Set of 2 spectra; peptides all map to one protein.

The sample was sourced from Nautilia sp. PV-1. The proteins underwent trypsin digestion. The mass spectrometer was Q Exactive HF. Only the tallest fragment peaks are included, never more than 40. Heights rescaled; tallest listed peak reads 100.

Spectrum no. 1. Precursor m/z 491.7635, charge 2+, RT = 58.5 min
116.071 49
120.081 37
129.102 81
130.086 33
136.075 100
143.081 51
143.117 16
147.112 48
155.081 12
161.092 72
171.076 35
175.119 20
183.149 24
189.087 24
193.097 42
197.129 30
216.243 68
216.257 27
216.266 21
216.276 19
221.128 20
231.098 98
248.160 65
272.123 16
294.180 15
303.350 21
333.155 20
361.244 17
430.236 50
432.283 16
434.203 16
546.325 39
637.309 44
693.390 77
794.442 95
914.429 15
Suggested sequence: STTFNALTK
Match probability: 0.99
Competing matches: none close
Assignments:
116.071 49 ?
120.081 37 Imm-F
129.102 81 y1-H2O
130.086 33 y1-NH3
136.075 100 ?
143.081 51 ?
143.117 16 ?
147.112 48 y1
155.081 12 ?
161.092 72 a2
171.076 35 b2-H2O
175.119 20 ?
183.149 24 ?
189.087 24 b2
193.097 42 ?
197.129 30 ?
216.243 68 ?
216.257 27 ?
216.266 21 ?
216.276 19 ?
221.128 20 ?
231.098 98 ?
248.160 65 y2
272.123 16 b3-H2O
294.180 15 ?
303.350 21 ?
333.155 20 int(FNA)
361.244 17 y3
430.236 50 ?
432.283 16 y4
434.203 16 int(TFNA)
546.325 39 y5
637.309 44 ?
693.390 77 y6
794.442 95 y7
914.429 15 ?

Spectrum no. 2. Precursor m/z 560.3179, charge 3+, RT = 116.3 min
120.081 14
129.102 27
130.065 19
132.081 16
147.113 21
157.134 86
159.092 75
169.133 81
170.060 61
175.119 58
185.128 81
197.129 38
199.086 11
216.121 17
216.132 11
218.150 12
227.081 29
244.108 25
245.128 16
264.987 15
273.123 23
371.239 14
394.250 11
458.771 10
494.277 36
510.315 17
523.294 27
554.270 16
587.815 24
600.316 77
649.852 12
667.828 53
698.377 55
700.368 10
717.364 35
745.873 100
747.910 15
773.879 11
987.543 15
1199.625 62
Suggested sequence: AIVPVPDERIEELAK
Match probability: 0.99
Competing matches: none close
Assignments:
120.081 14 ?
129.102 27 y1-H2O
130.065 19 ?
132.081 16 ?
147.113 21 y1
157.134 86 a2
159.092 75 ?
169.133 81 ?
170.060 61 ?
175.119 58 ?
185.128 81 b2
197.129 38 ?
199.086 11 ?
216.121 17 ?
216.132 11 ?
218.150 12 y2
227.081 29 ?
244.108 25 ?
245.128 16 ?
264.987 15 ?
273.123 23 ?
371.239 14 ?
394.250 11 ?
458.771 10 ?
494.277 36 y8^2
510.315 17 ?
523.294 27 ?
554.270 16 ?
587.815 24 ?
600.316 77 y10^2
649.852 12 y11^2
667.828 53 ?
698.377 55 y12^2
700.368 10 ?
717.364 35 ?
745.873 100 ?
747.910 15 y13^2
773.879 11 ?
987.543 15 y8
1199.625 62 y10

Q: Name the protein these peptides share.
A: Ribosome-binding ATPase YchF (ychF, B9L9L4, Nautilia profundicola).

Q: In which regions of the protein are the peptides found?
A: STTFNALTK (14-22), AIVPVPDERIEELAK (41-55).

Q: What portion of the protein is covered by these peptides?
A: Sequence coverage: 24/364 residues, 7%.